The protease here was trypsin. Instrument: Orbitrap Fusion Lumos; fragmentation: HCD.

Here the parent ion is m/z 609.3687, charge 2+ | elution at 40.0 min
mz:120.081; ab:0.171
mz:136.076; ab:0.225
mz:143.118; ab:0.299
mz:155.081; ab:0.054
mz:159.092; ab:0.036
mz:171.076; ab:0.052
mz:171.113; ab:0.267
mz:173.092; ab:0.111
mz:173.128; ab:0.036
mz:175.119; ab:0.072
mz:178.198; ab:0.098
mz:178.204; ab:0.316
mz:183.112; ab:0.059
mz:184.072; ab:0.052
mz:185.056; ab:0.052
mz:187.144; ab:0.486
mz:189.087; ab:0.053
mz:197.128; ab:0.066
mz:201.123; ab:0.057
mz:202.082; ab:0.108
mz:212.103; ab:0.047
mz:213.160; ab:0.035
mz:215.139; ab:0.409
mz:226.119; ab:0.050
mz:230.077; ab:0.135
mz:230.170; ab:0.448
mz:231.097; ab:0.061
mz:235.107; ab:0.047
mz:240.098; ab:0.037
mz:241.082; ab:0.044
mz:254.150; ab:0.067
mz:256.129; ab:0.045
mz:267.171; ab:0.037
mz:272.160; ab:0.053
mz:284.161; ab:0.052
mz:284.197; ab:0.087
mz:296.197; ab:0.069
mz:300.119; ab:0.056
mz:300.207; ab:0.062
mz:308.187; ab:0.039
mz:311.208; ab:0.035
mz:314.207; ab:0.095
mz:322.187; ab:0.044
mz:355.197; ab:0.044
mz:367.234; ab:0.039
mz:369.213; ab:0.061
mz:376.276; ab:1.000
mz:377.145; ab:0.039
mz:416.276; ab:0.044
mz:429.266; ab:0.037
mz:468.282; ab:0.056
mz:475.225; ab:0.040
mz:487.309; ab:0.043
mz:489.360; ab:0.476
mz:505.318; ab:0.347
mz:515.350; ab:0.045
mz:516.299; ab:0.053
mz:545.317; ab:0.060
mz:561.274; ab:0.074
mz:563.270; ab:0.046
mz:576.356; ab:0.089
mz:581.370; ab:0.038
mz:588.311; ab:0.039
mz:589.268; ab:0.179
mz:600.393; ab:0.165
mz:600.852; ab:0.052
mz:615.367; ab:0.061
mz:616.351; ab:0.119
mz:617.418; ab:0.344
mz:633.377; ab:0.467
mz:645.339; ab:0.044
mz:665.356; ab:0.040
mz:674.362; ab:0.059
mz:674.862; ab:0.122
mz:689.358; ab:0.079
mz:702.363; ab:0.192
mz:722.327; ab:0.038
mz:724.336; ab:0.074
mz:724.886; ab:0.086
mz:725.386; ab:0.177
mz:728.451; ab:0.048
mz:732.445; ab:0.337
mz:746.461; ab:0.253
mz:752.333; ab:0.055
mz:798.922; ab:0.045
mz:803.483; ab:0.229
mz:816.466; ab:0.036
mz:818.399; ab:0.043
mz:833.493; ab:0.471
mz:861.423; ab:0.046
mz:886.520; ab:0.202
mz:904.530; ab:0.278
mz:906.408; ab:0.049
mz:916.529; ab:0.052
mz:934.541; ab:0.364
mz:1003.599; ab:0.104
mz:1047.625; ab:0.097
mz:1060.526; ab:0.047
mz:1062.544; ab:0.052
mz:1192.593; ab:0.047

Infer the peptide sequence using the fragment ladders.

Precursor at m/z 609.3687 and 2+, hence neutral mass 1216.723 Da.

y-ion series, C-terminus onward, starting at 19.018 (water plus a proton):
y1 376.276: +357.258 = K(+229.16)
y2 489.360: +113.084 = L/I
y3 617.418: +128.058 = Q
y4 746.461: +129.043 = E
y5 833.493: +87.032 = S
y6 934.541: +101.048 = T
y7 1047.625: +113.084 = L/I
What is left from the last y ion to MH+: 170.11 = a gap that may be A + V, or G + L/I (this step gives no order)

Starting from a proton (1.007), the b series reads from the N-terminus:
b2 171.113: +170.106 = a gap that may be A + V, or G + L/I (this step gives no order)
b3 284.197: +113.084 = L/I

The steps fix <gap 170.106>LTSEQLK(tmt), where a mass stands for residues that they leave open. Mass does not tell L from I, so L stands for either.

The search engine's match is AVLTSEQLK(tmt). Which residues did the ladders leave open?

The gap of 170.106 is AV, calculated 170.106.
Whole peptide: calculated 1216.723 Da, measured 1216.723.

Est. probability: 99%
Assignments: 376.276 (y1); 489.360 (y2); 617.418 (y3); 746.461 (y4); 833.493 (y5); 934.541 (y6); 1047.625 (y7); 171.113 (b2); 284.197 (b3); 600.393 (y3-NH3); 728.451 (y4-H2O); 816.466 (y5-NH3); 916.529 (y6-H2O); 367.234 (b4-H2O); 143.118 (a2); 600.852 (p-NH3^2); 296.197 (int VLT-H2O); 314.207 (int VLT); 230.170 (whole tag)